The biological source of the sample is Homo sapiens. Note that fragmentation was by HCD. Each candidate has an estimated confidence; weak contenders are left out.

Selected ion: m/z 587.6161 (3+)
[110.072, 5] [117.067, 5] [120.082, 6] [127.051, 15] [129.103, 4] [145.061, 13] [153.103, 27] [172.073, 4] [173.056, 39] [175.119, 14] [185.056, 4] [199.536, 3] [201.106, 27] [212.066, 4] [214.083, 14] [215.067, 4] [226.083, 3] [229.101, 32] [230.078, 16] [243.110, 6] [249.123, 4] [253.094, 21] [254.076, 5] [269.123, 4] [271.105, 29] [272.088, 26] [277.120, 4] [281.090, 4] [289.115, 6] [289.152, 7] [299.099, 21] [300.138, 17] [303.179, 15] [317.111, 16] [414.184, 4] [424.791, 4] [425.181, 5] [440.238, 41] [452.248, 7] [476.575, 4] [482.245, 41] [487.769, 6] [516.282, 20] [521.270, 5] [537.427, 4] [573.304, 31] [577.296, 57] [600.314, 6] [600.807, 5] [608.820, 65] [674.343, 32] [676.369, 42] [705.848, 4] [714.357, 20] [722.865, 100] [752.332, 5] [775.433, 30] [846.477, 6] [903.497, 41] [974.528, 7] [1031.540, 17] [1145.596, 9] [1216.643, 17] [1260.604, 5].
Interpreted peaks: y1 at 175.119, y2 at 303.179, y3 at 440.238, y4 at 577.296, y4²⁺ at 289.152, y5 at 676.369, y6 at 775.433, y7 at 846.477, y8 at 903.497, y8²⁺ at 452.248, y9 at 974.528, y9²⁺ at 487.769, y10 at 1031.540, y10²⁺ at 516.282, y11 at 1145.596, y11²⁺ at 573.304, y12 at 1216.643, y12²⁺ at 608.820, y13²⁺ at 674.343, y14²⁺ at 722.865, b2 at 173.056, b3 at 230.078, b4 at 317.111, y12-NH3²⁺ at 600.314, y14-NH3²⁺ at 714.357, b3-H2O at 212.066, b4-H2O at 299.099, a2 at 145.061, a4 at 289.115, NG internal at 172.073, PM-CO internal at 201.106, PM internal at 229.101, ANG internal at 243.110, PMA internal at 300.138, PMAN internal at 414.184, imm. H at 110.072
Leading candidate: GDGSPMANGAGAVVHHQR 99%
Modified residues: none; Precursor error: +5.2 ppm; Matched intensity: 75%; Protein match: Epsin-3 (EPN3, Q9H201); Position in protein: 261-278; Species: Homo sapiens; Precursor neutral mass: 1759.826 Da; Stretches of unproven order: G1-D2